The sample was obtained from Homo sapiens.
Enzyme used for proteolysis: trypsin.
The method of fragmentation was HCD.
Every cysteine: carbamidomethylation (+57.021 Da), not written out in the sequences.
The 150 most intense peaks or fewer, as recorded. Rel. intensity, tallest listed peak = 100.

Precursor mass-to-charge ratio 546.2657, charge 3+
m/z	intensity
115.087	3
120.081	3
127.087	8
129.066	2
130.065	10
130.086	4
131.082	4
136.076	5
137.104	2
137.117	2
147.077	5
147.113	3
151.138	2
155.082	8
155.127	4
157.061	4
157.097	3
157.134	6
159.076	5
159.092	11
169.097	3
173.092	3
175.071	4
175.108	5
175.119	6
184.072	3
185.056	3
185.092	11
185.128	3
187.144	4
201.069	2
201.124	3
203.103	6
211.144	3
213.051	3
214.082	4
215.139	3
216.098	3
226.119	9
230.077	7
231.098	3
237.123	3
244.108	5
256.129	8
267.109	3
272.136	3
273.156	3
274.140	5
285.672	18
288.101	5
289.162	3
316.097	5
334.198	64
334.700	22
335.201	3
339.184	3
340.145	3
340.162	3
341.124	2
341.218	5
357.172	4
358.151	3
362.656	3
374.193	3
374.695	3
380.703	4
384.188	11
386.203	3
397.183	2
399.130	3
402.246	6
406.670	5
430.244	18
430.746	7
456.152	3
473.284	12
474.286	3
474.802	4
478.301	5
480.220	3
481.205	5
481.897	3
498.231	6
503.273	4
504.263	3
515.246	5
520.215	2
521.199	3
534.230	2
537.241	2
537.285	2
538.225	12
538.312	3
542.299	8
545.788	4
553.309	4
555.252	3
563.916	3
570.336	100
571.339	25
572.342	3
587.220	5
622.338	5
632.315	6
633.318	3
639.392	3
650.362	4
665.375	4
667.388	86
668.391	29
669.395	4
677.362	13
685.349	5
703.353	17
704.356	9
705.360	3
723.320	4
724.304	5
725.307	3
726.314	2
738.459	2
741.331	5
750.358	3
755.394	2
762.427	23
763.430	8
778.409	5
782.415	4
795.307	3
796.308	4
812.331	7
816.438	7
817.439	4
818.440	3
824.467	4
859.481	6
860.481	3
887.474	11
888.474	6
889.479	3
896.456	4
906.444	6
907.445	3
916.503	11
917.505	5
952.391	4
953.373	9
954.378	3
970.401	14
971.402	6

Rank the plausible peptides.
TGPQNGWNDPPALNR [99%]

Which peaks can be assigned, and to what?
127.09 int. GP-CO
131.08 a2
155.08 int. GP
157.13 int. AL-CO
159.08 b2
159.09 imm W
169.10 int. PA
175.12 y1
185.13 int. AL
226.12 int. PQ
230.08 int. ND
244.11 int. GW
256.13 b3
272.14 y2-NH3
285.67 y5²⁺
289.16 y2
334.20 y6²⁺
334.70 y6²⁺ iso1
335.20 y6²⁺ iso2
340.16 int. PQN
358.15 int. NGW
384.19 b4
397.18 int. GPQN
402.25 y3
473.28 y4
474.29 y4 iso1
480.22 b5-H2O
481.21 b5-NH3
498.23 b5
537.24 b6-H2O
538.23 b6-NH3
553.31 y5-NH3
555.25 b6
570.34 y5
571.34 y5 iso1
572.34 y5 iso2
650.36 y6-NH3
667.39 y6
668.39 y6 iso1
669.40 y6 iso2
723.32 b7-H2O
724.30 b7-NH3
725.31 b7-NH3 iso1
726.31 b7-NH3 iso2
741.33 b7
782.42 y7
896.46 y8
952.39 b9-H2O
953.37 b9-NH3
954.38 b9-NH3 iso1
970.40 b9
971.40 b9 iso1

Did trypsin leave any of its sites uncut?
Missed cleavages: none.